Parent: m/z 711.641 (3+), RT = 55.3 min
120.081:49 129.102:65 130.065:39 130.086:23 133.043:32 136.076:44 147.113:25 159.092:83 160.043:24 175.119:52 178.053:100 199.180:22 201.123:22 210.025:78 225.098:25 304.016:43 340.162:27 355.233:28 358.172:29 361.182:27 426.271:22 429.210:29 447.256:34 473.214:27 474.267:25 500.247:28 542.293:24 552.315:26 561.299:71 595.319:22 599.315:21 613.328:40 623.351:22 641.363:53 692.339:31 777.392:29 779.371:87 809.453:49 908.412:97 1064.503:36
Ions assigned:
175.119 → y(1)
361.182 → y(3)
474.267 → y(4)
561.299 → y(5)
692.339 → y(6)
779.371 → y(7)
908.412 → y(8)
1064.503 → y(10)
133.043 → imm. C(cam)
136.076 → imm. Y
Candidates, best first: {"NGSYDIGMAC[+57.0215]GVESMSLADR": "90%"}
PTMs: carbamidomethylation on C10
Calculated mass: 2131.8973 Da
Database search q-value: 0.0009
Precursor neutral mass: 2131.901 Da
Residues whose order the peaks leave open: N1-C10, G11-V12, A18-D19

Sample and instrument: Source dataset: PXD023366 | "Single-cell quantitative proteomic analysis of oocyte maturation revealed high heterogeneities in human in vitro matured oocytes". The sample was obtained from Homo sapiens. Sample conditions: material: oocyte (single cell); time: germinal vesicle stage; treatment: none (immature). Protease for the digest: trypsin. MS2 spectra: HCD, acquired on Q Exactive HF.